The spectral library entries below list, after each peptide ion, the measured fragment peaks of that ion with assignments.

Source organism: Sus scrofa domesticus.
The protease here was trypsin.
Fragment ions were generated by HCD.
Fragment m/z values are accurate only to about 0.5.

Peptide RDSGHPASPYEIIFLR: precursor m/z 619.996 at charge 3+
```
m/z 141.08 intensidad 7
m/z 169.11 intensidad 11
m/z 175.15 intensidad 7 y1
m/z 233.10 intensidad 11
m/z 238.17 intensidad 7
m/z 256.09 intensidad 14
m/z 261.12 intensidad 6
m/z 263.24 intensidad 17
m/z 277.26 intensidad 25 b5^2
m/z 325.86 intensidad 19 b6^2
m/z 347.35 intensidad 24
m/z 361.19 intensidad 28 b7^2
m/z 361.79 intensidad 8
m/z 390.29 intensidad 9
m/z 391.24 intensidad 4
m/z 395.66 intensidad 25 b8-18^2 or y6^2
m/z 396.37 intensidad 11
m/z 404.83 intensidad 32 b8^2
m/z 416.20 intensidad 10 b4
m/z 435.24 intensidad 10 y3
m/z 503.26 intensidad 5
m/z 509.24 intensidad 7
m/z 521.02 intensidad 6
m/z 525.26 intensidad 26 a5
m/z 525.99 intensidad 14 y8^2
m/z 526.60 intensidad 8
m/z 534.96 intensidad 4 b10^2
m/z 536.13 intensidad 4
m/z 548.34 intensidad 15 y4
m/z 549.30 intensidad 5 y4 13C
m/z 553.24 intensidad 100 b5
m/z 554.26 intensidad 25 b5 13C
m/z 555.22 intensidad 4
m/z 560.46 intensidad 8 y9-18^2
m/z 569.37 intensidad 6 y9^2
m/z 570.10 intensidad 5
m/z 599.42 intensidad 11 b11^2
m/z 600.44 intensidad 4
m/z 614.32 intensidad 15 precursor-18^3
m/z 645.06 intensidad 3
m/z 653.55 intensidad 14 y11^2
m/z 655.97 intensidad 8 b12^2
m/z 661.43 intensidad 20 y5
m/z 662.46 intensidad 7 y5 13C
m/z 693.33 intensidad 4 a7
m/z 721.29 intensidad 7 b7
m/z 722.27 intensidad 3 b7 13C
m/z 780.41 intensidad 5
m/z 790.45 intensidad 31 y6
m/z 791.48 intensidad 12 y6 13C
m/z 792.46 intensidad 4
m/z 808.32 intensidad 11 b8
m/z 809.39 intensidad 5 b8 13C
m/z 953.56 intensidad 21 y7
m/z 954.51 intensidad 9 y7 13C
m/z 1050.58 intensidad 58 y8
m/z 1051.62 intensidad 35 y8 13C
m/z 1052.64 intensidad 10
m/z 1137.65 intensidad 45 y9
m/z 1138.65 intensidad 23 y9 13C
m/z 1139.63 intensidad 9
m/z 1208.71 intensidad 11 y10
m/z 1209.70 intensidad 4 y10 13C
m/z 1305.76 intensidad 5 y11
```
Assignment confidence: 0.99

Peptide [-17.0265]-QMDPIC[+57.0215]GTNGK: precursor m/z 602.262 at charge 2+
```
m/z 129.19 intensidad 27
m/z 147.10 intensidad 19 y1
m/z 167.09 intensidad 13
m/z 183.18 intensidad 46
m/z 187.10 intensidad 12 y2-17
m/z 201.21 intensidad 10
m/z 204.11 intensidad 21 y2
m/z 211.14 intensidad 13
m/z 243.09 intensidad 10 b2
m/z 274.10 intensidad 13
m/z 298.11 intensidad 14
m/z 309.93 intensidad 12
m/z 318.27 intensidad 14 y3
m/z 329.16 intensidad 13
m/z 343.05 intensidad 16
m/z 357.10 intensidad 10
m/z 371.35 intensidad 10
m/z 372.17 intensidad 12
m/z 375.38 intensidad 16 y7^2
m/z 387.21 intensidad 10
m/z 403.14 intensidad 14
m/z 404.04 intensidad 12
m/z 414.71 intensidad 12
m/z 419.13 intensidad 11 y4
m/z 424.02 intensidad 38 y8^2
m/z 427.24 intensidad 13
m/z 432.99 intensidad 10
m/z 440.38 intensidad 12
m/z 441.26 intensidad 11
m/z 453.94 intensidad 11
m/z 455.12 intensidad 32 b4
m/z 456.22 intensidad 15
m/z 458.12 intensidad 9
m/z 469.30 intensidad 12
m/z 476.30 intensidad 50 y5
m/z 484.32 intensidad 10
m/z 486.03 intensidad 14
m/z 487.27 intensidad 12
m/z 491.09 intensidad 13
m/z 514.01 intensidad 9
m/z 520.90 intensidad 10
m/z 524.34 intensidad 10
m/z 529.09 intensidad 10
m/z 539.66 intensidad 11
m/z 541.44 intensidad 9
m/z 565.15 intensidad 12
m/z 566.35 intensidad 11
m/z 567.62 intensidad 10
m/z 568.38 intensidad 13
m/z 570.40 intensidad 13
m/z 574.41 intensidad 11
m/z 584.15 intensidad 24
m/z 585.15 intensidad 18
m/z 592.70 intensidad 14
m/z 619.21 intensidad 18 y6-17
m/z 636.23 intensidad 100 y6
m/z 637.25 intensidad 15 y6 13C
m/z 701.02 intensidad 10
m/z 732.22 intensidad 14
m/z 749.34 intensidad 28 y7
m/z 791.49 intensidad 10
m/z 795.09 intensidad 12
m/z 820.10 intensidad 11
m/z 846.47 intensidad 31 y8
```
Assignment confidence: 0.99

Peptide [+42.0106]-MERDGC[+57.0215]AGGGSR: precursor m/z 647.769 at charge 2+
```
m/z 129.18 intensidad 41
m/z 130.14 intensidad 14
m/z 146.12 intensidad 14 a1
m/z 158.05 intensidad 19
m/z 174.07 intensidad 19 b1
m/z 175.15 intensidad 52 y1
m/z 176.15 intensidad 13
m/z 232.14 intensidad 17
m/z 302.18 intensidad 12 y3-17
m/z 359.20 intensidad 13 y4-17
m/z 389.14 intensidad 47
m/z 416.22 intensidad 14 y5-17
m/z 433.26 intensidad 22 y5
m/z 459.20 intensidad 18 b3
m/z 468.44 intensidad 26
m/z 473.25 intensidad 12
m/z 477.19 intensidad 17
m/z 496.94 intensidad 42 y10^2
m/z 502.20 intensidad 14
m/z 504.24 intensidad 23 y6
m/z 517.30 intensidad 16
m/z 519.35 intensidad 16
m/z 561.18 intensidad 11
m/z 569.43 intensidad 13
m/z 574.22 intensidad 55 b4
m/z 576.08 intensidad 11
m/z 579.85 intensidad 13
m/z 583.32 intensidad 42
m/z 584.32 intensidad 14
m/z 589.78 intensidad 12
m/z 595.28 intensidad 14
m/z 598.65 intensidad 12
m/z 602.30 intensidad 17
m/z 603.20 intensidad 14
m/z 604.10 intensidad 13
m/z 611.24 intensidad 15
m/z 612.35 intensidad 12
m/z 613.30 intensidad 15 b5-18
m/z 614.78 intensidad 16
m/z 618.81 intensidad 12
m/z 625.83 intensidad 12
m/z 629.32 intensidad 62
m/z 630.24 intensidad 49
m/z 638.81 intensidad 100 precursor-18^2
m/z 639.60 intensidad 27
m/z 642.13 intensidad 18
m/z 664.34 intensidad 12 y7
m/z 721.38 intensidad 53 y8
m/z 722.23 intensidad 14 y8 13C
m/z 791.30 intensidad 12 b6
m/z 801.16 intensidad 11
m/z 834.26 intensidad 12
m/z 836.43 intensidad 40 y9
m/z 837.31 intensidad 14 y9 13C
m/z 857.50 intensidad 12
m/z 862.34 intensidad 22 b7
m/z 919.35 intensidad 21 b8
m/z 973.42 intensidad 13
m/z 975.39 intensidad 14 y10-17
m/z 976.34 intensidad 13
m/z 1033.48 intensidad 15 b10
m/z 1104.42 intensidad 20 y11-17
m/z 1120.38 intensidad 13 b11
m/z 1138.44 intensidad 13
```
Assignment confidence: 0.99